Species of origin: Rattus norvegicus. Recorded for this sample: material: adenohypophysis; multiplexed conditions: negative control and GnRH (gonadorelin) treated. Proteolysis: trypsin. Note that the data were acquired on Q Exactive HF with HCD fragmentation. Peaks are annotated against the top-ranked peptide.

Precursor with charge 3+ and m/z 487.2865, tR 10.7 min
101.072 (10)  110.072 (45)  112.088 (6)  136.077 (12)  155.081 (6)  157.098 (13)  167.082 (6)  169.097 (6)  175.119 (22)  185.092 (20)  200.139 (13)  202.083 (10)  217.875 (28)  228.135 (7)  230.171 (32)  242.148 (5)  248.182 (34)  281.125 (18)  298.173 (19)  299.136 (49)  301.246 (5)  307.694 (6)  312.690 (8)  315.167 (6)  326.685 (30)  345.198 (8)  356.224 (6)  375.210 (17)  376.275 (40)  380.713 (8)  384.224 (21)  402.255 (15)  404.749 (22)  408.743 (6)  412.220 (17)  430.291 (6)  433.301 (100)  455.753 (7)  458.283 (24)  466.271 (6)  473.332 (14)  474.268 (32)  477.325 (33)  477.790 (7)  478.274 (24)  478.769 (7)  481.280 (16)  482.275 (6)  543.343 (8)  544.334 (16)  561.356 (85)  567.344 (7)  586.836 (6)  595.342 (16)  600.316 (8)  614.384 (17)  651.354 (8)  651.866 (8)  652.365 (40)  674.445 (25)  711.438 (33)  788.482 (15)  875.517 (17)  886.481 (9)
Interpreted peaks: 376.275 y1 +K(tmt); 477.325 y2 +T; 614.384 y3 +H; 307.694 y3(2+); 711.438 y4 +P; 356.224 y4(2+); 404.749 y5(2+) +P; 458.283 b2 +(tmt)-VE; 595.342 b3 +H; 298.173 b3(2+); 652.365 b4 +G; 326.685 b4(2+); 375.210 b5(2+) +P; 301.246 a1; 430.291 a2; 567.344 a3; 481.280 parent-18(3+); 110.072 immonium H; 230.171 cleaved tag
Best match: (tmt)-VEHGPPHTK(tmt) - 99%
Molecular formula: C60[13C]8H108N16[15N]2O17; Theoretical neutral mass: 1458.8349 Da; Explained intensity: 35%; Bond coverage: 7 of 8; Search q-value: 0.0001; Protein match: Solute carrier family 12 member 7 (Slc12a7, Q5RK27); Residues the ladder does not order: V1-E2